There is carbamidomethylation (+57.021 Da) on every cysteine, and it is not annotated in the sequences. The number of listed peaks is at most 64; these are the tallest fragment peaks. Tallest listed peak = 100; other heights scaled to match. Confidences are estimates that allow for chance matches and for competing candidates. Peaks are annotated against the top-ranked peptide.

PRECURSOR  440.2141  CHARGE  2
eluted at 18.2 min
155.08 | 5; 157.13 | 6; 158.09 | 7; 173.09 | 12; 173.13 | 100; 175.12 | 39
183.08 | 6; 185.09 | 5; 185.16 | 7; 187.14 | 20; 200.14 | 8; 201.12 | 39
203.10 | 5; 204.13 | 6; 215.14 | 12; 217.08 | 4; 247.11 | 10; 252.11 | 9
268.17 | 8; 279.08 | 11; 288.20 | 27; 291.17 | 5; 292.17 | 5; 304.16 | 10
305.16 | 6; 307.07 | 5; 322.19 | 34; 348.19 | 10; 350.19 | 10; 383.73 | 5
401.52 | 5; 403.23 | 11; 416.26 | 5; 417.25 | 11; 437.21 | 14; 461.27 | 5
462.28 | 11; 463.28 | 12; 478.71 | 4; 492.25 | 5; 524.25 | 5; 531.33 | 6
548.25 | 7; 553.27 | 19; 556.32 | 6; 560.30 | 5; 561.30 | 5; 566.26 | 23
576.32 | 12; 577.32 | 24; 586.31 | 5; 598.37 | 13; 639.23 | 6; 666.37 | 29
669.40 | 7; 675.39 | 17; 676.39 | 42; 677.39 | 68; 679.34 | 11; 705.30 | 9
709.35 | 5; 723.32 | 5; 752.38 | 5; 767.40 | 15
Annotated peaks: 175.12 y1, 322.19 y2, 437.21 y3, 566.26 y4, 679.34 y5, 158.09 y1-NH3, 305.16 y2-NH3, 548.25 y4-H2O, 183.08 b2-H2O, 173.09 a2
Best match: EALEDFR
Confidence in the match: 50%
Other candidates: EAIEDFR, 50%
Observed mass: 878.414 Da

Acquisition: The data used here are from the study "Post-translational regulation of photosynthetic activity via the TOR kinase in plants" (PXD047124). The sample was prepared from Nicotiana benthamiana. Conditions of this sample: material: leaf; treatment: biotin labelling; extract: streptavidin enrichment of biotinylated proteins. The peptides result from digestion with trypsin. Mass spectrometer Q Exactive, fragmentation HCD.